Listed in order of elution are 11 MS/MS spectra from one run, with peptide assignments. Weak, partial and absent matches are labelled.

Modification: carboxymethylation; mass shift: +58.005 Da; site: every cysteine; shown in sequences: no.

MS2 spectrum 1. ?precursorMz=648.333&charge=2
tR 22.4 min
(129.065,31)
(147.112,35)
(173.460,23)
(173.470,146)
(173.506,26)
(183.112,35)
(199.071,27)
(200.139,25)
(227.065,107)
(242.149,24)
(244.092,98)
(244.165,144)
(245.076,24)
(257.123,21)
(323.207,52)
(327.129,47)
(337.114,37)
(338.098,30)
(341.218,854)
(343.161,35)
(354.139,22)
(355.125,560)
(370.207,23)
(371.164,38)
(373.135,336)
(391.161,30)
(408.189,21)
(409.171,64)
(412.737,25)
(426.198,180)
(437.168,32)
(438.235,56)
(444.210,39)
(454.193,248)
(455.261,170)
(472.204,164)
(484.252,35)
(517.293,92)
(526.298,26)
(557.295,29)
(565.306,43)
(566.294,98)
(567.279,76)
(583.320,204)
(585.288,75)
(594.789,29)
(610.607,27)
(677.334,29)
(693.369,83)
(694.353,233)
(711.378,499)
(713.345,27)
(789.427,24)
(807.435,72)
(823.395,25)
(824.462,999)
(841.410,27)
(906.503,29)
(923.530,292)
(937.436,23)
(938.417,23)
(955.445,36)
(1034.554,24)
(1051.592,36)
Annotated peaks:
ion	m/z
y1	147.112
y2	244.165
y3	341.218
y4	455.261
y5	583.320
y6	711.378
y7	824.462
y7^2+	412.737
y8	923.530
y9	1051.592
y9^2+	526.298
b2	245.076
b3	373.135
b4	472.204
b5	585.288
b6	713.345
b7	841.410
b8	955.445
y3-H2O	323.207
y4-NH3	438.235
y5-NH3	566.294
y6-NH3	694.353
y7-NH3	807.435
y8-NH3	906.503
y9-NH3	1034.554
b2-H2O	227.065
b3-H2O	355.125
b4-H2O	454.193
b5-H2O	567.279
b7-H2O	823.395
b8-H2O	937.436
b8-NH3	938.417
a4	444.210
a5	557.295
internal-LQ	242.149
internal-DQ	244.092
internal-QQ	257.123
internal-DQV	343.161
internal-LQQ	370.207
internal-QQN	371.164
internal-LQQN	484.252
Potential peptides:
1) EDQVLQQNPPK (secure, 99%)

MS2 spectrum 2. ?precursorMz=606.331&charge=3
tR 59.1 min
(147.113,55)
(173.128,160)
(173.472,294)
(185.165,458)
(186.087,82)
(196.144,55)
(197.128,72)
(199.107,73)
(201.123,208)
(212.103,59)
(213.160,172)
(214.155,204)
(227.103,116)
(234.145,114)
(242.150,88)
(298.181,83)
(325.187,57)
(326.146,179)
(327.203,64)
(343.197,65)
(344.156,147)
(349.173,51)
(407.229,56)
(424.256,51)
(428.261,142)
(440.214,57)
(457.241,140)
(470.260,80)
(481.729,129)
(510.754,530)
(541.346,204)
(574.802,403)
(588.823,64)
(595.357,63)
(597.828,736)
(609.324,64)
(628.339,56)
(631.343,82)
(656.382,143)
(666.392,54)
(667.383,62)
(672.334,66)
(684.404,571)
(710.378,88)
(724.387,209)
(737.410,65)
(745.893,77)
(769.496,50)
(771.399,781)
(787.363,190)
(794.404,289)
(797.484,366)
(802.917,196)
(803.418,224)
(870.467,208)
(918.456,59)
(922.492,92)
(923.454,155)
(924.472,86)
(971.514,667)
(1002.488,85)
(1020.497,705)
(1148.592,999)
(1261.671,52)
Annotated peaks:
ion	m/z
y1	147.113
y6	737.410
y8	922.492
y10	1148.592
y10^2+	574.802
y11	1261.671
y11^2+	631.343
y13^2+	710.378
y14^2+	745.893
y15^2+	802.917
b2	213.160
b3	327.203
y15-NH3^2+	794.404
a2	185.165
internal-ASAI	343.197
internal-NASA	344.156
internal-PEGQFI	672.334
y15^2+ 13C	803.418
Potential peptides:
1) VLNASAIPEGQFIDSKK (secure, 98%)

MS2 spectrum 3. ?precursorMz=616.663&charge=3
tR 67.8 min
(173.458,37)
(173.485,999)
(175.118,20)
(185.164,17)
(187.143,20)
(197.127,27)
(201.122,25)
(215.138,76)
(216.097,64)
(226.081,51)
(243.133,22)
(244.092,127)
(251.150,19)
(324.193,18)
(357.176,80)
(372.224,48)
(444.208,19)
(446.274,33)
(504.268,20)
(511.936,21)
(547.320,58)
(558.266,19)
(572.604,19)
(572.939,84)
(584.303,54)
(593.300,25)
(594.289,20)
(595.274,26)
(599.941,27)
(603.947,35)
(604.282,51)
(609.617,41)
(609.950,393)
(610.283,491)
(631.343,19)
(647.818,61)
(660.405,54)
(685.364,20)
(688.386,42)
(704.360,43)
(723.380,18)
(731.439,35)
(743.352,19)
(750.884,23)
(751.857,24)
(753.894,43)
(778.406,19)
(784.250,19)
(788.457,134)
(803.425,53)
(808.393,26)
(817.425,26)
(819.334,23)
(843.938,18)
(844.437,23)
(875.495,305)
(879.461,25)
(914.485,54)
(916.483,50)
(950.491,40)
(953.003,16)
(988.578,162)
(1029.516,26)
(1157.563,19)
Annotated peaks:
ion	m/z
y4	504.268
y6	688.386
y7	817.425
y8	914.485
y9	1029.516
y10	1157.563
y11^2+	647.818
y12^2+	704.360
y13^2+	753.894
y14^2+	803.425
b2	243.133
b3-H2O	324.193
b8-H2O	916.483
a2	215.138
Potential peptides:
1) EIVVIHQDPEALDEIK (probable, 90%)

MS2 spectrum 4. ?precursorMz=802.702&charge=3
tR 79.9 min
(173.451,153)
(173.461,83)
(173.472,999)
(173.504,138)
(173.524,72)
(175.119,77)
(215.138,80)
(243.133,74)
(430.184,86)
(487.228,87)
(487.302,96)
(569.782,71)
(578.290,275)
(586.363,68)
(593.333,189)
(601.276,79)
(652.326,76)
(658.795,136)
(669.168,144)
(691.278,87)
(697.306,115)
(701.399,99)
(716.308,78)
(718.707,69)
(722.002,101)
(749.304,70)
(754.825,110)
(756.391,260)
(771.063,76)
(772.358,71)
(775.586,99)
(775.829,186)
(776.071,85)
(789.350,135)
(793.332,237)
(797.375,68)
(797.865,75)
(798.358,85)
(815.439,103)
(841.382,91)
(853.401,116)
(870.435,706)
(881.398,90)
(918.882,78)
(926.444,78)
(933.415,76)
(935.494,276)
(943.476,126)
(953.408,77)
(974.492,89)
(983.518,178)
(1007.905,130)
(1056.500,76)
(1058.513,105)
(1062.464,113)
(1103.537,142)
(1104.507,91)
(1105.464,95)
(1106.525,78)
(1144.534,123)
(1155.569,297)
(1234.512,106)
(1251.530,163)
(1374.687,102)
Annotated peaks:
ion	m/z
y1	175.119
y4	487.302
y5	586.363
y6	701.399
y7	815.439
y9	1058.513
y10	1155.569
y10^2+	578.290
b9	1251.530
y10-NH3^2+	569.782
b5-H2O	652.326
b9-NH3	1234.512
Potential peptides:
1) QYLHQWSCFPDQNDVIQAR (probable, 90%)

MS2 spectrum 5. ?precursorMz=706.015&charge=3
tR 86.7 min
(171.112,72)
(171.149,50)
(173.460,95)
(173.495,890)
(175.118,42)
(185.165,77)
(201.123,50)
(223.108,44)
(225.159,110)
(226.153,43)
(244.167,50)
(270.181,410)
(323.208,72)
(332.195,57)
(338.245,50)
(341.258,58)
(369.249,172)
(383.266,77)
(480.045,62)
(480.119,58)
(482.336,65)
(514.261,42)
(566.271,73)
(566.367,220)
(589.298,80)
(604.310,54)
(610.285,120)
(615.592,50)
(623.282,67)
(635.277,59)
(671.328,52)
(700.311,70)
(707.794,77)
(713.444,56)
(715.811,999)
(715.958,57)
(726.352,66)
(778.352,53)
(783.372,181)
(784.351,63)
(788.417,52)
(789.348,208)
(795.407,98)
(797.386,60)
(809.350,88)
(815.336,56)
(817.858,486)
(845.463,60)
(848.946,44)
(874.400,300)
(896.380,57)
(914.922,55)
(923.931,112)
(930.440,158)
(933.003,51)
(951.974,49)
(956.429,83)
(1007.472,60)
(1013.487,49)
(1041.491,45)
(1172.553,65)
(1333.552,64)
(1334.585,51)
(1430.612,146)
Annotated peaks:
ion	m/z
y3	332.195
y5	589.298
y6	726.352
y7	783.372
y8	930.440
y10	1172.553
y11	1333.552
y12	1430.612
y12^2+	715.811
y13^2+	789.348
y14^2+	817.858
y15^2+	874.400
y16^2+	923.931
b2	171.112
b3	270.181
b4	369.249
b5	482.336
y2-NH3	201.123
y14-NH3^2+	809.350
y16-H2O^2+	914.922
b10-NH3	1041.491
a4	341.258
Potential peptides:
1) GLVVLGFPCNQFGHQENAK (secure, 99%)

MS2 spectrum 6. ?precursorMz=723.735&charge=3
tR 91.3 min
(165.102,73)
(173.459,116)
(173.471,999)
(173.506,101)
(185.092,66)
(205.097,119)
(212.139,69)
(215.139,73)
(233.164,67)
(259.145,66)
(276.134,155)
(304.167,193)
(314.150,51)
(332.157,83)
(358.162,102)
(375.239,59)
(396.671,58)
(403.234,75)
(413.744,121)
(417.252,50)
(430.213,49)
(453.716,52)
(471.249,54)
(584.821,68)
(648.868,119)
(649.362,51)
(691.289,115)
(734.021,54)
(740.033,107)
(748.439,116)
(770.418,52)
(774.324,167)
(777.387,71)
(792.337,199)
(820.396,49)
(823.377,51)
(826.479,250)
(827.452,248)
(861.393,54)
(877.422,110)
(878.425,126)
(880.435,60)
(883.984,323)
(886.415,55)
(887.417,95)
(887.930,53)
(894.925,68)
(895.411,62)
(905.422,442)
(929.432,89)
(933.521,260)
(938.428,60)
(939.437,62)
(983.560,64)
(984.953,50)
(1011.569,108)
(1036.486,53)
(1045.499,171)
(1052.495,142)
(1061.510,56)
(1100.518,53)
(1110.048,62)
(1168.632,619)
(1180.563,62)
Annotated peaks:
ion	m/z
y7	826.479
y7^2+	413.744
y11	1168.632
y11^2+	584.821
y12^2+	648.868
y15^2+	827.452
y16^2+	883.984
y17^2+	933.521
y19^2+	1011.569
b2	205.097
b3	304.167
b4	403.234
b9-H2O	983.560
a4	375.239
internal-LDE	358.162
Potential peptides:
1) FGVVLDEIKPSSAPELQAIR (probable, 90%)

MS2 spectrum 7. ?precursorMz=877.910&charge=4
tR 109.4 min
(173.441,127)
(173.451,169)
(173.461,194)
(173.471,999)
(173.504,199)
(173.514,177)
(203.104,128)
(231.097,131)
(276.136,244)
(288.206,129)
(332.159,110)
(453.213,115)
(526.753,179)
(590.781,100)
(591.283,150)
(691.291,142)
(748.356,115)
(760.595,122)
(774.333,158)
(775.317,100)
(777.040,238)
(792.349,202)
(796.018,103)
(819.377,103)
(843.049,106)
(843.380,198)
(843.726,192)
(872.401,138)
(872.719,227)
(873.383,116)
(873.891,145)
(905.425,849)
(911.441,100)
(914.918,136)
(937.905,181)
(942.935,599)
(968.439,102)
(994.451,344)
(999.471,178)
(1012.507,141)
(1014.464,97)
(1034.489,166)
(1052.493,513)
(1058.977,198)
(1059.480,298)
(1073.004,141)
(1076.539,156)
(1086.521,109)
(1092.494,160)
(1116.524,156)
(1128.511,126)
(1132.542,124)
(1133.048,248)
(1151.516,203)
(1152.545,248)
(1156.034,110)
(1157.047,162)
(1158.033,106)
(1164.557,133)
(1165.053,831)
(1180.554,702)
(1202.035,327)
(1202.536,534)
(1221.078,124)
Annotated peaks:
ion	m/z
y9	1086.521
y17^2+	942.935
y18^2+	999.471
y19^2+	1073.004
y20^2+	1116.524
y21^2+	1165.053
y21^3+	777.040
b5	691.291
b6	792.349
b7	905.425
b7^2+	453.213
b8	1052.493
b8^2+	526.753
b9	1180.554
b9^2+	590.781
b15^2+	914.918
y21-CH4SO^2+	1133.048
y21-H2O^2+	1156.034
b6-H2O	774.333
b6-NH3	775.317
b8-H2O	1034.489
b17-NH3^2+	1014.464
internal-TT	203.104
internal-ET	231.097
internal-FQ	276.136
Potential peptides:
1) FRCPETLFQPSFIGM(ox)ESAGIHETTYNSIMK (favoured, 75%)
2) FRCPETLFQPSFIGMESAGIHETTYNSIM(ox)K (outside chance, 15%)

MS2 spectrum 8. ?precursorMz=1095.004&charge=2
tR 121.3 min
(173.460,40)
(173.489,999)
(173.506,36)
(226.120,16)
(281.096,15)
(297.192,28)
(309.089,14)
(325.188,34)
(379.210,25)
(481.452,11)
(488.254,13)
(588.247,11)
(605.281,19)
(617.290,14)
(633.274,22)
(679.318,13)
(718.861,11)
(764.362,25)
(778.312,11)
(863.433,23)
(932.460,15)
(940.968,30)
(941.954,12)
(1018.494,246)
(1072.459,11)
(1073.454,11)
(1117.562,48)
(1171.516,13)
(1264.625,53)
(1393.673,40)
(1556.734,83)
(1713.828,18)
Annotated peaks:
ion	m/z
y3	379.210
y6	679.318
y9	1018.494
y10	1117.562
y11	1264.625
y12	1393.673
y13	1556.734
y17^2+	940.968
b2	309.089
b6	633.274
b9	1072.459
b10	1171.516
y17-NH3^2+	932.460
b7-H2O	778.312
a2	281.096
internal-PAG	226.120
internal-PAGV	325.188
internal-PAGVY	488.254
internal-PAGVYE	617.290
b9 13C	1073.454
Potential peptides:
1) FCPAGVYEFVPLEQGDGFR (probable, 90%)

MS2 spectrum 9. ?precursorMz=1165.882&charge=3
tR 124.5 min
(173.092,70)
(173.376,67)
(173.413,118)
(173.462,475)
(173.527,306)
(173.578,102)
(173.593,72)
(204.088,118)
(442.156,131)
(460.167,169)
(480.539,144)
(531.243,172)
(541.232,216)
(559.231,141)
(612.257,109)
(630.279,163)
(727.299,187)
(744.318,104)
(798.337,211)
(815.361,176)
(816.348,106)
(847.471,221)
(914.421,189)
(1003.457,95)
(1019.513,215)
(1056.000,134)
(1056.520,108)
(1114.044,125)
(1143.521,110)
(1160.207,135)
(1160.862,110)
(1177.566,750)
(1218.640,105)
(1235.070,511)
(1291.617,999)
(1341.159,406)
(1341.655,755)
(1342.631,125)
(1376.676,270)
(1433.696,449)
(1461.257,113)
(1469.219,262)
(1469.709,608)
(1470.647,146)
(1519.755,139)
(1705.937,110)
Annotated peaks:
ion	m/z
y7	847.471
y9	1019.513
y11	1218.640
y19^2+	1056.000
y22^2+	1177.566
y23^2+	1235.070
y24^2+	1291.617
y25^2+	1341.159
y26^2+	1376.676
y27^2+	1433.696
y28^2+	1469.219
b5	460.167
b6	559.231
b7	630.279
b8	744.318
b9	815.361
b10	914.421
b5-H2O	442.156
b6-H2O	541.232
b7-H2O	612.257
b8-NH3	727.299
b9-NH3	798.337
a2	173.092
a6	531.243
parent-NH3^3+	1160.207
y25^2+ 13C	1341.655
y28^2+ 13C	1469.709
Potential peptides:
1) AEGSDVANAVLDGADCIMLSGETAKGDYPLEAVR (probable, 90%)

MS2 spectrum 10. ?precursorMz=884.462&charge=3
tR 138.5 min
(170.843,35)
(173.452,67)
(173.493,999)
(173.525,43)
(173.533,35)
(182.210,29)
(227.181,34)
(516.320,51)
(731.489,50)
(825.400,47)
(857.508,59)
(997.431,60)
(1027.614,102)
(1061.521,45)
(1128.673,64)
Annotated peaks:
ion	m/z
y4	516.320
y7	857.508
y9	1027.614
y10	1128.673
b8	825.400
b10	997.431
Potential peptides:
1) AHITLGCAGDVEAVQTGLDLLEIVR (probable, 90%)

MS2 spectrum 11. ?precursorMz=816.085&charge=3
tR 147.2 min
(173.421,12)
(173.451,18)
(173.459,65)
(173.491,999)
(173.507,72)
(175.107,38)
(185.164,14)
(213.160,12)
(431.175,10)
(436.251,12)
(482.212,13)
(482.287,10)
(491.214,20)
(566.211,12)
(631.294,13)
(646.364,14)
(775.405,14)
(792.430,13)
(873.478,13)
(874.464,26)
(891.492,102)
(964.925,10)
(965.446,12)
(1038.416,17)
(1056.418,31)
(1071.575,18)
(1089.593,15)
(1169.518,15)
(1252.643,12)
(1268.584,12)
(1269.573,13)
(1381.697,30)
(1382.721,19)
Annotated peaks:
ion	m/z
y2	175.107
b5	436.251
b8	792.430
b9	891.492
b11	1089.593
b13	1381.697
b8-NH3	775.405
b9-H2O	873.478
b9-NH3	874.464
b11-H2O	1071.575
Potential peptides:
1) GPAPLNLEVPTYEFTSDDLVIVG (probable, 90%)

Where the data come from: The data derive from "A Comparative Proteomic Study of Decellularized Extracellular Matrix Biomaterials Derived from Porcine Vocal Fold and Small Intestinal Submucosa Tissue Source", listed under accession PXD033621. Species: Sus scrofa. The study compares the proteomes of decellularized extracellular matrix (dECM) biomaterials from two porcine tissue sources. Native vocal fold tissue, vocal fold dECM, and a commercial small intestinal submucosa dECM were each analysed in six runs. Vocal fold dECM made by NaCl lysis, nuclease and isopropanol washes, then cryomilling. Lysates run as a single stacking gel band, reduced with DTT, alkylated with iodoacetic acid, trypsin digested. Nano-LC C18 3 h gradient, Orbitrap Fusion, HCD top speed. Recorded for this sample: material: vocal fold; treatment: native (not decellularized). Peptides were generated by digestion with trypsin. Instrument | Orbitrap Fusion.